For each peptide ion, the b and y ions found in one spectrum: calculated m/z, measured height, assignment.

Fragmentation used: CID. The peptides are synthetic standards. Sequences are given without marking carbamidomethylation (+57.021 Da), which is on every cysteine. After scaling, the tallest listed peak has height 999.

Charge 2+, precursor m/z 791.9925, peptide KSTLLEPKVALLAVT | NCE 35
290.171	1	y3
317.182	3	b3
385.226	4	b7++
407.773	2	y8++
430.266	14	b4
449.274	3	b8++
456.300	1	y9++
516.339	4	y5
534.327	3	b10++
543.350	136	b5
577.363	7	y11++
587.376	5	y6
590.869	26	b11++
647.411	100	b12++
672.393	254	b6
682.929	334	b13++
684.429	14	y13++
686.445	2	y7
732.463	999	b14++
769.445	25	b7
814.540	4	y8
897.540	20	b8
911.592	74	y9
996.609	52	b9
1040.635	22	y10
1067.646	38	b10
1153.719	15	y11
1180.730	35	b11
1266.803	3	y12
1293.814	24	b12
1364.851	15	b13
1367.851	6	y13
1454.883	10	y14
1463.920	1	b14

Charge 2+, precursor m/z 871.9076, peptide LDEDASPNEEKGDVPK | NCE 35
244.166	21	y2
343.234	123	y3
358.161	10	b3
451.235	4	y8++
458.261	11	y4
473.188	48	b4
508.256	7	y9++
515.282	86	y5
544.225	39	b5
556.783	129	y10++
600.299	81	y11++
631.257	72	b6
635.817	279	y12++
643.281	134	b12++
643.377	134	y6
693.331	168	y13++
700.794	11	b13++
728.310	11	b7
750.328	29	b14++
757.852	707	y14++
772.420	121	y7
798.855	11	b15++
815.366	86	y15++
842.353	16	b8
901.463	38	y8
971.395	44	b9
1015.505	41	y9
1100.438	57	b10
1112.558	999	y10
1199.590	417	y11
1228.533	35	b11
1270.627	144	y12
1285.554	6	b12
1385.654	35	y13
1400.581	304	b13
1499.650	576	b14
1514.697	15	y14
1596.702	3	b15
1629.724	1	y15

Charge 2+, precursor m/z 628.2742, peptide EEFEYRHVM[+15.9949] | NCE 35
259.092	119	b2
265.122	219	y2
361.176	62	y5++
402.181	137	y3
406.161	38	b3
425.697	53	y6++
427.688	5	b6++
496.217	309	b7++
499.232	999	y7++
535.203	49	b4
545.751	762	b8++
558.282	225	y4
563.753	607	y8++
698.267	12	b5
721.345	465	y5
850.388	247	y6
854.368	137	b6
991.427	310	b7
997.456	187	y7
1090.495	284	b8

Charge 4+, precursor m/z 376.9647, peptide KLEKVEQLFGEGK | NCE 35
147.113	5	y1
167.092	5	y3++
167.113	5	b4+++
186.118	14	b3++
195.603	55	y4++
200.136	3	b5+++
204.134	70	y2
242.186	8	b2
243.150	2	b6+++
250.166	1	b4++
269.137	72	y5++
285.836	4	b7+++
299.700	3	b5++
323.531	4	b8+++
325.679	7	y6++
333.177	33	y3
371.229	14	b3
372.553	1	b9+++
389.708	7	y7++
390.198	722	y4
421.891	1	y11+++
428.250	181	b7++
434.575	11	b11+++
453.582	6	b12+++
454.230	2	y8++
459.586	9	y12+++
484.792	999	b8++
499.324	7	b4
537.267	83	y5
558.327	119	b9++
586.837	17	b10++
598.392	42	b5
632.333	1	y11++
650.351	1	y6
651.359	2	b11++
727.435	5	b6
778.409	1	y7
855.493	1	b7

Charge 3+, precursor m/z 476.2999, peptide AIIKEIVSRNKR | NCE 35
175.119	93	y1
185.128	81	b2
209.132	3	y3++
278.179	3	b5++
287.183	5	y4++
298.213	18	b3
303.214	6	y2
330.699	10	y5++
334.721	2	b6++
380.233	15	y6++
384.255	3	b7++
417.257	17	y3
426.307	17	b4
436.775	142	y7++
501.296	359	y8++
505.821	12	b9++
555.350	29	b5
562.843	21	b10++
565.344	963	y9++
573.358	4	y4
621.886	999	y10++
626.890	120	b11++
660.390	3	y5
668.434	10	b6
678.428	9	y11++
759.458	2	y6
767.503	8	b7
854.535	2	b8
872.542	1	y7
1001.585	1	y8
1010.636	3	b9
1124.679	1	b10

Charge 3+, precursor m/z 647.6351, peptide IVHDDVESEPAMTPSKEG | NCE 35
205.082	30	y2
213.160	5	b2
233.126	8	b4++
259.134	52	y5++
309.658	36	y6++
333.177	32	y3
340.174	7	b6++
350.219	12	b3
375.179	41	y7++
404.695	23	b7++
420.209	32	y4
448.211	20	b8++
459.223	999	y9++
465.246	8	b4
512.733	499	b9++
517.262	904	y5
523.745	32	y10++
561.259	232	b10++
567.261	102	y11++
580.273	39	b5
596.778	402	b11++
618.309	493	y6
631.782	59	y12++
662.298	369	b12++
679.341	50	b6
681.316	13	y13++
712.822	587	b13++
749.350	233	y7
761.348	23	b14++
796.343	52	y15++
804.864	114	b15++
808.384	146	b7
820.387	82	y8
864.873	15	y16++
868.912	672	b16++
895.416	76	b8
914.407	5	y17++
917.440	383	y9
933.433	296	b17++
1024.458	739	b9
1046.482	14	y10
1121.511	25	b10
1133.514	9	y11
1192.548	67	b11
1323.589	32	b12
1424.636	33	b13
1608.721	1	b15

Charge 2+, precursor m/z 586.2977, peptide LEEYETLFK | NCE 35
243.134	303	b2
294.181	45	y2
319.181	1	y5++
372.177	88	b3
407.265	29	y3
465.234	3	y7++
508.313	92	y4
529.756	7	y8++
535.240	38	b4
637.356	99	y5
664.282	29	b5
765.330	17	b6
800.419	251	y6
878.414	28	b7
929.461	999	y7
1025.483	43	b8
1058.504	75	y8

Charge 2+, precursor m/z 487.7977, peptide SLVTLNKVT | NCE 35
201.123	148	b2
219.134	40	y2
231.140	1	y4++
287.682	1	y5++
300.192	105	b3
338.205	2	y6++
347.229	16	y3
378.734	246	b7++
387.740	91	y7++
401.239	48	b4
428.269	829	b8++
444.282	5	y8++
461.272	107	y4
514.324	45	b5
574.356	80	y5
628.366	23	b6
675.404	290	y6
756.461	294	b7
774.472	184	y7
855.530	999	b8

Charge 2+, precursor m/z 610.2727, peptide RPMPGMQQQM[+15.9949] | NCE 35
254.161	425	b2
270.142	2	b5++
294.112	115	y2
335.662	3	b6++
385.202	999	b3
399.691	22	b7++
422.170	88	y3
463.720	102	b8++
482.254	30	b4
527.750	410	b9++
539.276	57	b5
550.229	108	y4
670.316	406	b6
681.269	25	y5
738.291	25	y6
798.375	463	b7
835.344	997	y7
926.434	490	b8
966.384	430	y8
1054.492	414	b9
1063.437	7	y9

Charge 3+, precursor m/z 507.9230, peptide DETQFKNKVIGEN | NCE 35
245.077	138	b2
262.103	8	y2
319.125	62	y3
330.190	9	y6++
346.124	20	b3
375.177	48	b6++
387.211	12	y7++
432.198	92	b7++
432.209	92	y4
451.259	116	y8++
474.183	55	b4
496.246	999	b8++
524.793	32	y9++
531.277	15	y5
545.780	68	b9++
588.822	129	y10++
602.322	288	b10++
621.251	72	b5
630.833	280	b11++
639.346	811	y11++
659.372	36	y6
695.354	856	b12++
703.867	45	y12++
749.346	10	b6
773.415	27	y7
863.389	1	b7
901.510	8	y8
991.484	1	b8
1048.579	1	y9
1090.553	4	b9
1203.637	1	b10
1260.658	2	b11

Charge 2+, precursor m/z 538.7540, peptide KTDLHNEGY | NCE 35
182.081	215	y1
230.150	49	b2
239.103	168	y2
298.164	15	b5++
310.127	8	y5++
345.177	219	b3
355.185	146	b6++
368.145	48	y3
419.706	838	b7++
424.183	12	y7++
448.217	999	b8++
458.261	229	b4
474.707	10	y8++
482.188	259	y4
595.320	640	b5
619.247	408	y5
709.363	259	b6
732.331	277	y6
838.405	255	b7
847.358	175	y7
895.427	202	b8
948.406	464	y8